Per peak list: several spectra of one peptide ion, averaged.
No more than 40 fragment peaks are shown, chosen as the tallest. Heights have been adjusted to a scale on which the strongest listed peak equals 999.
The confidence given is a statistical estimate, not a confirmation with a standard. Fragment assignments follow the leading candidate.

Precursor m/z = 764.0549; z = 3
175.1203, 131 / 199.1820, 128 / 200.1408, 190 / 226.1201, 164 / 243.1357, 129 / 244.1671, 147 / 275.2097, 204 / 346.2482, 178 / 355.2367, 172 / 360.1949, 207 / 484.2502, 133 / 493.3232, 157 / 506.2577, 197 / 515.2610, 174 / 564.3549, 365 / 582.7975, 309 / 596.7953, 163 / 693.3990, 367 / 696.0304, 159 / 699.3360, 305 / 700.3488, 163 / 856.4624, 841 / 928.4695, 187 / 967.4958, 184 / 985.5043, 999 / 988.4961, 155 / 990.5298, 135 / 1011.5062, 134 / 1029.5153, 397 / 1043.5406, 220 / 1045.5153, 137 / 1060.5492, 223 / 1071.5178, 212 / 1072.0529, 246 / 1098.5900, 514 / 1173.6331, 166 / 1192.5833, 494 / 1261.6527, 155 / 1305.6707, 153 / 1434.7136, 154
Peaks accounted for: 200.1408 int AK; 226.1201 int PQ; 243.1357 int LE; 275.2097 y2; 346.2482 y3; 484.2502 y8-H2O 2+; 506.2577 b9-H2O 2+; 515.2610 b9 2+; 564.3549 y5; 596.7953 b10 2+; 693.3990 y6; 696.0304 y17 3+; 856.4624 y7; 928.4695 b8; 967.4958 y8-H2O; 985.5043 y8; 1011.5062 b9-H2O; 1029.5153 b9; 1043.5406 y17 2+; 1072.0529 y18 2+; 1098.5900 y9; 1192.5833 b10; 1261.6527 y10; 1305.6707 b11; 1434.7136 b12
Top hit: FGPQIRNDTYLEYEAFAKK - 99%
Mods: none | Elemental formula: C106H156N26O31 | Theoretical neutral mass: 2289.1430 Da | Matched intensity: 72%

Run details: The specimen is from Escherichia coli. Fragmentation was done with HCD.